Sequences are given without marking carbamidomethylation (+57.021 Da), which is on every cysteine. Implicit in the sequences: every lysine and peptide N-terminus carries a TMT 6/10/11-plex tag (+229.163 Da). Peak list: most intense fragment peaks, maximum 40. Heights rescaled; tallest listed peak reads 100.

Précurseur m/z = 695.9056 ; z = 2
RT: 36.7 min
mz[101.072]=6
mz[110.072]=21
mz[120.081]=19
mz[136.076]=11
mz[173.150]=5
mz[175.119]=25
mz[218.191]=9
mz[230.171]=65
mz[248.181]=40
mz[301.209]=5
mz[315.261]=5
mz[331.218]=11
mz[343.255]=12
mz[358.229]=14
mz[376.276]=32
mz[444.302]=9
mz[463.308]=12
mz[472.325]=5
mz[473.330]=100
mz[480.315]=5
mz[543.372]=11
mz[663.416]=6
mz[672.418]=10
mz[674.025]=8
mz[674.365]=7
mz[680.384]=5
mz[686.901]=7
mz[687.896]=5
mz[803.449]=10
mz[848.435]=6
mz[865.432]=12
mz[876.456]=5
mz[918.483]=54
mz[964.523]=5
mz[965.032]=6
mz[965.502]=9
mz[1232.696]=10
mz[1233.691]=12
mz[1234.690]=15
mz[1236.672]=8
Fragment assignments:
- 473.330: y2
- 230.171: intact tag
- 918.483: b6
- 376.276: y1
- 331.218: b1
- 543.372: b3
- 672.418: b4
- 803.449: b5
- 444.302: b2
- 686.901: precursor-H2O^2+
- 848.435: y5
Candidates:
1) TLVEMDPK [confident]
Molecular formula: C56[13C]8H109N11[15N]2O18S
Mass error: +1.7 ppm
Bond coverage: 7 of 7
Species: Rattus norvegicus
Observed mass: 1389.797 Da
Stretches of unproven order: none

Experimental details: Derived from Rattus norvegicus. Sample details: material: adenohypophysis; multiplexed conditions: negative control and GnRH (gonadorelin) treated. Protease used: trypsin. Peptides were fragmented with HCD and the spectra were recorded on Q Exactive HF.